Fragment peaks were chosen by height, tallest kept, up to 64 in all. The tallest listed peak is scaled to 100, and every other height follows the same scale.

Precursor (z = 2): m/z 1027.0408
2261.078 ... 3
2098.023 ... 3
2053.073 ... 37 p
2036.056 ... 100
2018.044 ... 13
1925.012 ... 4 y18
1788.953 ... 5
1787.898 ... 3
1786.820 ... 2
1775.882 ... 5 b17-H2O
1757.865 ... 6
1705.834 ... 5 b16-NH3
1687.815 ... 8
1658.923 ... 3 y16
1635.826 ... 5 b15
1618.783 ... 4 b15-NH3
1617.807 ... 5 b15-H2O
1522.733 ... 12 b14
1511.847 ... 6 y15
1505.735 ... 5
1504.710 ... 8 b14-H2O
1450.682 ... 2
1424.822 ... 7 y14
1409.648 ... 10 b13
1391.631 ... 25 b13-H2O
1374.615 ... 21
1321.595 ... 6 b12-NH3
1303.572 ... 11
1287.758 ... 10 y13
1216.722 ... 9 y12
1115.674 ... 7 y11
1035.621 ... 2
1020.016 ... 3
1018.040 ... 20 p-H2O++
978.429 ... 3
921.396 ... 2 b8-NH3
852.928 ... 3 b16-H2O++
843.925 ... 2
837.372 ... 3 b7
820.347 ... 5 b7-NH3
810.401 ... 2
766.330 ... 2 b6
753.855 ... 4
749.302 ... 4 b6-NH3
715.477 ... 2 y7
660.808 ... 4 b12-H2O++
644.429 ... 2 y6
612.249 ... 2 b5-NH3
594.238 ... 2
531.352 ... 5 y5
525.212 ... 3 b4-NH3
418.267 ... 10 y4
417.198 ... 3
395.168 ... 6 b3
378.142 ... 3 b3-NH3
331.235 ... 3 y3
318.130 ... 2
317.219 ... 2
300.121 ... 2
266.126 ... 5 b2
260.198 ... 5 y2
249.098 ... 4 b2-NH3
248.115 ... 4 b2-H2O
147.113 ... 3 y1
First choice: QHEFSHATGELTALLSAIK (secure)
Mods: none
Calculated mass: 2052.0640 Da
Precursor mass error: +1.5 ppm
Matched intensity: 56%
Bonds covered: 15 of 18
Measured neutral mass: 2052.067 Da
Stretches of unproven order: G9-T12

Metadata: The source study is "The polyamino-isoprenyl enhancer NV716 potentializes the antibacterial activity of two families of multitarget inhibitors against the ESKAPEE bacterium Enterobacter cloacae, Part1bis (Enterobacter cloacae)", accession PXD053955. Sample origin: Enterobacter cloacae. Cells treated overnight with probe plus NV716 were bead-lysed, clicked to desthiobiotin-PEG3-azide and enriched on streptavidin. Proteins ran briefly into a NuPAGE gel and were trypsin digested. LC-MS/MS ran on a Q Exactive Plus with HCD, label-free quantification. Recorded for this sample: strain: ATCC 23355; material: cell lysate; extract: streptavidin enrichment of click-labelled proteins. Proteins were subjected to digestion with trypsin. The mass spectrometer was Q Exactive Plus. Multiply charged fragments may be listed at their singly charged m/z, since the data were charge-deconvoluted.